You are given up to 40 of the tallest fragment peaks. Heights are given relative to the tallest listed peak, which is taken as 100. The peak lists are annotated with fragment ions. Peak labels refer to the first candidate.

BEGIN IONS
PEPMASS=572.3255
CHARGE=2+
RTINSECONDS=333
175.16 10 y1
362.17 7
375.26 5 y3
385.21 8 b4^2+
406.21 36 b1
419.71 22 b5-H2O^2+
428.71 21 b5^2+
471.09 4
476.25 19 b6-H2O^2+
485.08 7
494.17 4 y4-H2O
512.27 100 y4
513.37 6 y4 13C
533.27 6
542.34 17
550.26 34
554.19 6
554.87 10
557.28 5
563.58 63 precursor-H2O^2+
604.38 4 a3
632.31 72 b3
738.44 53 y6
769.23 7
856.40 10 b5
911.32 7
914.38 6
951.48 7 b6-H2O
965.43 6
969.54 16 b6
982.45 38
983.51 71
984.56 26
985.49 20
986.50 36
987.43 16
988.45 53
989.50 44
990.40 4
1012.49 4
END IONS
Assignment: (+304.21)-TPEHSIR 95%
Modified residues: a TMTpro tag on the N-terminus | Elemental formula: C43[13C]7H83N13[15N]2O15 | Precursor mass error: -0.4 ppm | Explained intensity: 51% | From protein: UDP-glucuronosyltransferase 1A9 (Ugt1a9, Q62452) | Location: 98-104 | Precursor neutral mass: 1142.636 Da | Order not fixed by the main ion series: P2-E3

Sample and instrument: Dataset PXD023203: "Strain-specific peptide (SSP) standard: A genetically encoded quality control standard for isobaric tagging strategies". Taxonomy: Mus musculus. The sample: material: liver; mixed channels: liver from 8 mouse strains (129S1/SvImJ, A/J, C57BL/6J, CAST/EiJ, NOD/ShiLtJ, NZO/HlLtJ, PWK/PhJ, WSB/EiJ). Digestion: trypsin. These are CID spectra acquired on Orbitrap Eclipse. Expect fragment mass errors of up to 0.5 m/z.